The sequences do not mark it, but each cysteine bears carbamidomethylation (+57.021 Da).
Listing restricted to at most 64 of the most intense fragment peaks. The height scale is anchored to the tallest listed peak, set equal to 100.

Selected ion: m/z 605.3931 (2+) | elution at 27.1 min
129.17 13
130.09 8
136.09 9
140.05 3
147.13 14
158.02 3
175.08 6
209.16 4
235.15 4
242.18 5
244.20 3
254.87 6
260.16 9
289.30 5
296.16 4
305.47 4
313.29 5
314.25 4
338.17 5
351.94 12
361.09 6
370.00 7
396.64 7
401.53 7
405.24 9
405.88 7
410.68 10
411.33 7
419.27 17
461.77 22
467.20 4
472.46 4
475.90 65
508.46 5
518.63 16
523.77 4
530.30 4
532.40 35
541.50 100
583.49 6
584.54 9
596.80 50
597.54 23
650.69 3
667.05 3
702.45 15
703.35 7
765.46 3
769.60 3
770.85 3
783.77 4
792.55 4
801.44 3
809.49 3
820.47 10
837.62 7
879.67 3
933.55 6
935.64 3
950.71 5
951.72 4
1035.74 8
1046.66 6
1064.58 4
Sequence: RRQPVTVLLK
Match confidence: firm, 99%
Next best: none found
Monoisotopic mass: 1208.7717 Da
Precursor mass error: -0.1 ppm
Bond coverage: 6 of 9
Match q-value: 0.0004
Source protein: DNA-directed RNA polymerase subunit beta (rpoB, P60281)
Protein positions: 221-230
Neutral mass: 1208.772 Da
Residues whose order the peaks leave open: P4-T6
Peak annotations: 129.17 a1 or y1-H2O, 147.13 y1, 242.18 y2-H2O, 260.16 y2, 296.16 b2-NH3, 313.29 b2, 419.27 b7^2+, 472.46 y4, 475.90 b8^2+, 518.63 y9-H2O^2+, 532.40 b9^2+, 596.80 prec-H2O^2+, 769.60 y7, 809.49 a7, 820.47 b7-NH3, 837.62 b7, 879.67 y8-H2O, 933.55 b8-NH3, 950.71 b8, 951.72 b8 isotope, 1035.74 y9-H2O or a9, 1046.66 b9-NH3

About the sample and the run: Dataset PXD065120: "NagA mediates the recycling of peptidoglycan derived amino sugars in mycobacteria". The sample was taken from Mycolicibacterium smegmatis. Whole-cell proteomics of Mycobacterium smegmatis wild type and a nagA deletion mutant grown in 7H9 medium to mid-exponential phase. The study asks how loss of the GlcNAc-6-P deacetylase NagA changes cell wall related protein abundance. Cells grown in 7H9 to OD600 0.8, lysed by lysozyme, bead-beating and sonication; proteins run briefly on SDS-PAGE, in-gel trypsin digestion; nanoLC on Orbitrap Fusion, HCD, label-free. The sample: material: whole cells; medium: Middlebrook 7H9; time: mid-exponential phase (OD600 0.8); genotype: wild type. Proteolysis: trypsin. Mass spectrometer used: Orbitrap Fusion. Fragment m/z values are accurate only to about 0.5.